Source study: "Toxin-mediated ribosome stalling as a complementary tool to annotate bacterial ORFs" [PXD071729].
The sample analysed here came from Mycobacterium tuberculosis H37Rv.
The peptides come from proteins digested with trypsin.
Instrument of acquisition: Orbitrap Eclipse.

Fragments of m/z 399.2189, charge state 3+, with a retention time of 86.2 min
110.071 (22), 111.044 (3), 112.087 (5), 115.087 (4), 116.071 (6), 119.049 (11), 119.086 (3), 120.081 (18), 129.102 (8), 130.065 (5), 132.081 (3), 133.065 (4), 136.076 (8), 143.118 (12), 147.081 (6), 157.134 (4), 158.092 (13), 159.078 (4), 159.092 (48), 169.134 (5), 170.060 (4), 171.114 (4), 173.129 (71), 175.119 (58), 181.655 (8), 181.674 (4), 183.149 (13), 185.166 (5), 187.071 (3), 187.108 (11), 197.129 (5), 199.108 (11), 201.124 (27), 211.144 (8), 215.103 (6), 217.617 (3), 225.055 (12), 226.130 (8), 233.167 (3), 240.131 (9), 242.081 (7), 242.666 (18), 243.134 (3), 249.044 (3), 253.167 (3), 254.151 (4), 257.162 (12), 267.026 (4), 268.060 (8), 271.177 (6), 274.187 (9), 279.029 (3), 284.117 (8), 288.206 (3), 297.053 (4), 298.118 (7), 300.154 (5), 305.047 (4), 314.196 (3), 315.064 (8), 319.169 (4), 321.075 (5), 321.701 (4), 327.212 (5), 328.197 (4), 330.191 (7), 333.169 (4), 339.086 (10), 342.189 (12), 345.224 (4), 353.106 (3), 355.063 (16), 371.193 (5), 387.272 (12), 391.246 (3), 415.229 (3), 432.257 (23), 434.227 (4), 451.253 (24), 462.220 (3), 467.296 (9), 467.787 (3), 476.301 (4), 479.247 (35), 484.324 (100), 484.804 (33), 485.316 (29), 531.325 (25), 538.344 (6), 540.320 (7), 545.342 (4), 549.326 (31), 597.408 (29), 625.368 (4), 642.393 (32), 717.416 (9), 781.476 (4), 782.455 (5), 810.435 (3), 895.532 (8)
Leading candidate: RGQHWVSAVR - almost certain, 99%
Intensity explained: 28% | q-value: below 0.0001 | Protein match: ESX-5 secretion-associated protein EspG5 (espG5, O53943) | Species: Mycobacterium tuberculosis
Identified fragments: 110.07 is immonium H; 112.09 is immonium R-NH3; 158.09 is y1-NH3; 159.09 is immonium W; 175.12 is y1; 257.16 is y2-NH3; 274.19 is y2; 314.20 is a3; 327.21 is y3-H2O; 328.20 is y3-NH3; 333.17 is b5²⁺; 342.19 is b3; 345.22 is y3; 415.23 is y4-NH3; 432.26 is y4; 451.25 is a4; 462.22 is b4-NH3; 479.25 is b4; 531.33 is y5